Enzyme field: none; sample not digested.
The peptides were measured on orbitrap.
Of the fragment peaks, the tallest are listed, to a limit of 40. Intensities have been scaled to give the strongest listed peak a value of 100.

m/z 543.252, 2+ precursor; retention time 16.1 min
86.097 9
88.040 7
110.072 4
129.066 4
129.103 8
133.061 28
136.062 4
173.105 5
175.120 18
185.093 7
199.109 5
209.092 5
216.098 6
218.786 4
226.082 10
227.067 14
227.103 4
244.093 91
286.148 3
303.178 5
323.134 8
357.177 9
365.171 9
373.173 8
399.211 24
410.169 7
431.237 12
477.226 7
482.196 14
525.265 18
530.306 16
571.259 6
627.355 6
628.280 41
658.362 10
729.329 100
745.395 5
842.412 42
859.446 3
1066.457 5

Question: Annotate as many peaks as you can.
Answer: y1 = 175.12, y3 = 399.21, y5 = 571.26, y6 = 628.28, y7 = 729.33, y7^2 = 365.17, y8 = 842.41, b2 = 244.09, b3 = 357.18, y9-NH3^2 = 477.23, b2-H2O = 226.08, b2-NH3 = 227.07, a1 = 88.04, a2 = 216.10, imm L/I = 86.10, imm H = 110.07

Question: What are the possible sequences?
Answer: DQITGGDHSR
P(correct): 0.99